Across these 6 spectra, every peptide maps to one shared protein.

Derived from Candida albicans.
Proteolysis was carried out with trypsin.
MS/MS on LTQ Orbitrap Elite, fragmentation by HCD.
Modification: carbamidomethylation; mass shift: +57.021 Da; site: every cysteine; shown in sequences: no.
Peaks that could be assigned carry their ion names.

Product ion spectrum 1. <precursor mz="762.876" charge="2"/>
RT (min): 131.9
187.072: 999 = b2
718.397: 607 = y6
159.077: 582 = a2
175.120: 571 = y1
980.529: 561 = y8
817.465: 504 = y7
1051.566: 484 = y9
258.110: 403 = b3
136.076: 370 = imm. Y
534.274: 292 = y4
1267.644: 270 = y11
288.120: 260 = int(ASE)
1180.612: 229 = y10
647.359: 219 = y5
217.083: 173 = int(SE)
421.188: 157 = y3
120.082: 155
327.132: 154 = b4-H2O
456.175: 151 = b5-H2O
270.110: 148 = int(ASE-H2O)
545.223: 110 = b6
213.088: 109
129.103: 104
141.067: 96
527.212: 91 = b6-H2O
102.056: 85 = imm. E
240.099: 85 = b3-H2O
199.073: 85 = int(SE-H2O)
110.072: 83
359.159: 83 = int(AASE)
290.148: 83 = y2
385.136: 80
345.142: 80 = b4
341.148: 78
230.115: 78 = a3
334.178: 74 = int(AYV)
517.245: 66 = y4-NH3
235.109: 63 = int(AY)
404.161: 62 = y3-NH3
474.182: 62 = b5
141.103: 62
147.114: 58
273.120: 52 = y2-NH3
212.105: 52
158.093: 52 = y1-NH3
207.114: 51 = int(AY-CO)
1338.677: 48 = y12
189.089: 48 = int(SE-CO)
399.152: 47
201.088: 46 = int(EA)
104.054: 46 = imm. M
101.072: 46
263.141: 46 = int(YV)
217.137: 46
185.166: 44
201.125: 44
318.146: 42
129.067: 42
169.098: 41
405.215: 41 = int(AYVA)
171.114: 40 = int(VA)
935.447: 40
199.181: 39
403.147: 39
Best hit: DAASEAYVAILMDR
P(correct): 99%

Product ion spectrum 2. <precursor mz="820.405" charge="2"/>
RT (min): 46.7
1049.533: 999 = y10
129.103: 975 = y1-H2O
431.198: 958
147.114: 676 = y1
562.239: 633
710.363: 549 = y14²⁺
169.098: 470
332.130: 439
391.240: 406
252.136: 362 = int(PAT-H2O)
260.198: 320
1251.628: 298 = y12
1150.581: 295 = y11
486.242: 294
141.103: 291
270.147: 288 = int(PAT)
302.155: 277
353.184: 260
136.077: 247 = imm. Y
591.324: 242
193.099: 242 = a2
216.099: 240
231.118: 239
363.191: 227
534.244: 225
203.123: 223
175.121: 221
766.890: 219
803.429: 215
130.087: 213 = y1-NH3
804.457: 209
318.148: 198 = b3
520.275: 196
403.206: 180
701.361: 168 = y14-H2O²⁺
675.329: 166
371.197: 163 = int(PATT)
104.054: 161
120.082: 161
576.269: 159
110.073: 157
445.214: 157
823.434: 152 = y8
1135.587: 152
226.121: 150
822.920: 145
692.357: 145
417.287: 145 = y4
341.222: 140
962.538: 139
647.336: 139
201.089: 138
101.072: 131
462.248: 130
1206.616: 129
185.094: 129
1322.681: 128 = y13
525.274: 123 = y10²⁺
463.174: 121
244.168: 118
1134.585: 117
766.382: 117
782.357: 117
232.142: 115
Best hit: GYPATTPEGAYDAAKK
P(correct): 99%

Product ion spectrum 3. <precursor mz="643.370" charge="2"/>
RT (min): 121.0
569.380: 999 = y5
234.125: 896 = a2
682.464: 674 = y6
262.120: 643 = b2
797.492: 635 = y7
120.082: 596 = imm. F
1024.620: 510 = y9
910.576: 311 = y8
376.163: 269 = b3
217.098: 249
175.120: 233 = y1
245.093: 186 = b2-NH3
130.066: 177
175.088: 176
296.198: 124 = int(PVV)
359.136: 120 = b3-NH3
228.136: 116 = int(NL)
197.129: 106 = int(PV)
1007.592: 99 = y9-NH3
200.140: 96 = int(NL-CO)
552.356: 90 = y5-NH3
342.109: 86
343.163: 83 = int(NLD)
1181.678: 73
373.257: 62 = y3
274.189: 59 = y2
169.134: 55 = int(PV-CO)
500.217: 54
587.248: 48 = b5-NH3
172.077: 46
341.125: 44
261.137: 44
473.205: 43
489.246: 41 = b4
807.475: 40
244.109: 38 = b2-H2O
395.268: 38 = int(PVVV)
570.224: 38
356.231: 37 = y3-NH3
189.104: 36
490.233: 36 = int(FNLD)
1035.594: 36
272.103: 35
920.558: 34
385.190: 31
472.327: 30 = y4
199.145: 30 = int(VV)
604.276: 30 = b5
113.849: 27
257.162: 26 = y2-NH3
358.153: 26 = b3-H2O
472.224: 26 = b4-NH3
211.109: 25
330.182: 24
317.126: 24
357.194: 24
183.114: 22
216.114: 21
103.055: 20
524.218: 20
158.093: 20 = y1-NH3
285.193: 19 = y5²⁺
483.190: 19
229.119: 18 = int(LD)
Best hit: NFNLDIPVVVR
P(correct): 99%

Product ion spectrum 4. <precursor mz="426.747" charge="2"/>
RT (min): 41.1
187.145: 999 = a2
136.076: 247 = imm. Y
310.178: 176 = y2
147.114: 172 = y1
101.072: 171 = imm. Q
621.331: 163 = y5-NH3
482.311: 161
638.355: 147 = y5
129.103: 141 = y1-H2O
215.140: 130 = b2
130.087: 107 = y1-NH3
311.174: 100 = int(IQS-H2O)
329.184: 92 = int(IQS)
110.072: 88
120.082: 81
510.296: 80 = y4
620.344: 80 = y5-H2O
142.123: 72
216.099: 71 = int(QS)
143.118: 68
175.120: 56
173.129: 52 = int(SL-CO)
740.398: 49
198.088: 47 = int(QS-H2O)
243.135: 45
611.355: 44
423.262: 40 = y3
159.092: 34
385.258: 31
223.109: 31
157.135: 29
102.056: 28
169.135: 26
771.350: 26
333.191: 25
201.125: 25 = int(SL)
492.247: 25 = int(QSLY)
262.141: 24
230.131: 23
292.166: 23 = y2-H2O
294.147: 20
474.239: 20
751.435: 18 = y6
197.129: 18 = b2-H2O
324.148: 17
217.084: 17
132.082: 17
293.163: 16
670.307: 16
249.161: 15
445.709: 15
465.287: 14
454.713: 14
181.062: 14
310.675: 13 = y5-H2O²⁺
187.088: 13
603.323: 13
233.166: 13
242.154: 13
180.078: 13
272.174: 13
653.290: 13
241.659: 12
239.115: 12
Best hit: TIQSLYK
P(correct): 99%
Probable second peptide in the scan: IEEPPIR, 2+, precursor 427.24. Ions: y1 175.120, b2 243.135, y3 385.258, y4 482.311, y5 611.355, y6 740.398

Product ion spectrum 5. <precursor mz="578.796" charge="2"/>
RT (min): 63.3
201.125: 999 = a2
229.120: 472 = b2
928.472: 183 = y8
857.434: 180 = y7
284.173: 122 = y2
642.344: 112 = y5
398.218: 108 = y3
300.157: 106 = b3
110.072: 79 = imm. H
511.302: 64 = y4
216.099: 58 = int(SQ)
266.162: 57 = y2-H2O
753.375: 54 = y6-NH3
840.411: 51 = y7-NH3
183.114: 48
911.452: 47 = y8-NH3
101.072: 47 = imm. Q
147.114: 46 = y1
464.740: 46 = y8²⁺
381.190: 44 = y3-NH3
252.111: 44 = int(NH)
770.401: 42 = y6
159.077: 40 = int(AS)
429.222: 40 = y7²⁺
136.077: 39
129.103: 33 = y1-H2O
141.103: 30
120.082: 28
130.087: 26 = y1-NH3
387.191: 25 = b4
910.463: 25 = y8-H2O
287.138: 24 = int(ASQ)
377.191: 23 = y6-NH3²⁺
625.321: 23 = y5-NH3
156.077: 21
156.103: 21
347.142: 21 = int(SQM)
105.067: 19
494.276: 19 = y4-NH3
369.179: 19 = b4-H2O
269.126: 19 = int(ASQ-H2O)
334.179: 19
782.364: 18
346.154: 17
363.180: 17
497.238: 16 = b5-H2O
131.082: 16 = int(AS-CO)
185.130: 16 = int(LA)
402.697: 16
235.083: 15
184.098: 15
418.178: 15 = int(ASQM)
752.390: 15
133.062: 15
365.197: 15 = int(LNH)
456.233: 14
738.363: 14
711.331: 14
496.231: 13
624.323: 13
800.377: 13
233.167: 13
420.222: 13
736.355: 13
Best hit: DLASQMLNHK
P(correct): 99%

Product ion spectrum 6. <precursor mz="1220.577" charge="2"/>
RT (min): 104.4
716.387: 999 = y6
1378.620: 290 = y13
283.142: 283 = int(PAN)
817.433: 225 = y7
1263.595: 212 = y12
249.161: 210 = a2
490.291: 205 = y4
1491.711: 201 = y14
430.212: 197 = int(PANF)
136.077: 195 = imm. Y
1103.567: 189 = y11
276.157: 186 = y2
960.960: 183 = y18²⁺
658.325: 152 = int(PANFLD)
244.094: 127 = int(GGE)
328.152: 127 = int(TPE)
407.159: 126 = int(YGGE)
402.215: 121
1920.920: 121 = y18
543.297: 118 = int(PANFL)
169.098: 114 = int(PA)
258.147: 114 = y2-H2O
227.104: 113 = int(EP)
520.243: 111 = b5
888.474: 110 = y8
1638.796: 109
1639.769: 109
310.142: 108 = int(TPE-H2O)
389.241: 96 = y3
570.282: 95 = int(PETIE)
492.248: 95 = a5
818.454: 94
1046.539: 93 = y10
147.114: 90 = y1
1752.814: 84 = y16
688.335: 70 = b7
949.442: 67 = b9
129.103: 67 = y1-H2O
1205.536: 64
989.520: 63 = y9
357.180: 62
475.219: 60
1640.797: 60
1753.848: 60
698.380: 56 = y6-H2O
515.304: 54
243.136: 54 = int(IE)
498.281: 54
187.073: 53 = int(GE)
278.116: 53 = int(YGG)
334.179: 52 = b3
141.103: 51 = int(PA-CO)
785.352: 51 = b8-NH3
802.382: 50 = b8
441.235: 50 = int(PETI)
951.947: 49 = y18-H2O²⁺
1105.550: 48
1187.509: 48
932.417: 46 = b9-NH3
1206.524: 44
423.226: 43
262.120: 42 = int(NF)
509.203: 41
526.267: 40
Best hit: LYGGEPANFLDCGGTATPETIEK
P(correct): 99%

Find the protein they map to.
Succinate--CoA ligase [ADP-forming] subunit beta, mitochondrial (LSC2, A0A1D8PTB5).

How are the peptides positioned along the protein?
GYPATTPEGAYDAAKK (41-56), DLASQMLNHK (97-106), DAASEAYVAILMDR (129-142), TIQSLYK (206-212), LYGGEPANFLDCGGTATPETIEK (304-326), NFNLDIPVVVR (364-374).

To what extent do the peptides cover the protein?
The protein has 415 residues and they cover 81 of them (20%).